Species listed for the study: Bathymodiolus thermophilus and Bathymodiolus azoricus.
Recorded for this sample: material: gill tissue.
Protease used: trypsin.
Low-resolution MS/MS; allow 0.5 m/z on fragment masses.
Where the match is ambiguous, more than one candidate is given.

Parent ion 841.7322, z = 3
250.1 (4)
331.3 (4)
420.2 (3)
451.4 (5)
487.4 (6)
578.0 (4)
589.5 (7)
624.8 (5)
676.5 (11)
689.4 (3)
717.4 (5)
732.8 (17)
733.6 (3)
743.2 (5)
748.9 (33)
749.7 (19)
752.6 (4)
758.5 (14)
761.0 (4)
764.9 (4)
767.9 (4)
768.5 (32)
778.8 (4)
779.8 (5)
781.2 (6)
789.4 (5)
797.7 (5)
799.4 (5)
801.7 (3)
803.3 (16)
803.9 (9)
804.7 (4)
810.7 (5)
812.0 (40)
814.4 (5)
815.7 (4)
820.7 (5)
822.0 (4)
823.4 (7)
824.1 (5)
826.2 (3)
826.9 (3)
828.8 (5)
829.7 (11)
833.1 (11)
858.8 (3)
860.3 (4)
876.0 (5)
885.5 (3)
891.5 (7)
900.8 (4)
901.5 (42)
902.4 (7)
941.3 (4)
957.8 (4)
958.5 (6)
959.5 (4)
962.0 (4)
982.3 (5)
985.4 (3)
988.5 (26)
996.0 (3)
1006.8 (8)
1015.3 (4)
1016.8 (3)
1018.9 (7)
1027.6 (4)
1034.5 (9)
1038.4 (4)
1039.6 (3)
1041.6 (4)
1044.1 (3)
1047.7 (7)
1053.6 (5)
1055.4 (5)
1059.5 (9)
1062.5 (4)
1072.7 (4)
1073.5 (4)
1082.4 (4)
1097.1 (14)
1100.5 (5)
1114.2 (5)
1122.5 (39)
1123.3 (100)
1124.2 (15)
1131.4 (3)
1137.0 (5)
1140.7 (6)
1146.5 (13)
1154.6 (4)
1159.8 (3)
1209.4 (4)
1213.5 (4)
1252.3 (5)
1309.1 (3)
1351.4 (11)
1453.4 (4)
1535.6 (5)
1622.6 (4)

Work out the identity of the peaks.
| m/z | ion |
|---|---|
| 487.4 | y5 |
| 689.4 | y7 |
| 901.5 | y9 |
| 988.5 | y10 |
| 1059.5 | y11 |
| 996.0 | y19^2+ |
| 1351.4 | b12 |
| 676.5 | b12^2+ |
| 732.8 | b13^2+ |
| 1535.6 | b14 |
| 768.5 | b14^2+ |
| 1622.6 | b15 |
| 812.0 | b15^2+ |
| 1097.1 | b21^2+ |
| 1041.6 | y11-H2O |
| 803.3 | b15-H2O^2+ or b15-NH3^2+ |
| 1146.5 | b22^2+ or y22^2+ |
| 902.4 | y9 13C |

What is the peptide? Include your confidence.
TMQDGDLNYDVVIASPDAMGVVGR - 99%

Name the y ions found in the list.
y5, y7, y9, y10, y11 and y19.

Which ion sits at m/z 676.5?
The m/z 676.5 peak is b12^2+, meaning the first 12 residues (TMQDGDLNYDVV), charge 2+.

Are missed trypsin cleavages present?
There are none.

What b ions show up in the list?
b12, b13, b14, b15 and b21.